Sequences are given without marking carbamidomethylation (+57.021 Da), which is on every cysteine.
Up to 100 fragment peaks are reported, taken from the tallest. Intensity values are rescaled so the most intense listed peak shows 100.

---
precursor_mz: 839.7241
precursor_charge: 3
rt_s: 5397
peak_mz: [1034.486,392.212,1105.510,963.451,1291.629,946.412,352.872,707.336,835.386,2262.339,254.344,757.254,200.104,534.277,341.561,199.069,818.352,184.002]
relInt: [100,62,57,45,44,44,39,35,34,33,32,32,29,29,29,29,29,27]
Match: GTSETFFDVIEWAAQQEWSTGK - 0.90
Molecular formula: C114H161N27O38
Theoretical neutral mass: 2516.1496 Da
Mass error: +0.4 ppm
Matched intensity: 66%
Cleavages seen: 7 of 21
From protein: Xaa-Pro dipeptidyl-peptidase C-terminal domain-containing protein (ASPBRDRAFT_39116, A0A1L9UYB3)
Annotated peaks: y9 = 1034.486; y4 = 392.212; y10 = 1105.510; y8 = 963.451; y11 = 1291.629; y8-NH3 = 946.412; y6 = 707.336; y7 = 835.386; internal-AQ = 200.104; y7-NH3 = 818.352

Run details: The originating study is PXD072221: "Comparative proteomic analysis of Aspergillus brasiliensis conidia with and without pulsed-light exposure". The sample derives from Aspergillus brasiliensis CBS 101740. The protein sample was treated with trypsin for digestion. Spectrometer: Q Exactive HF.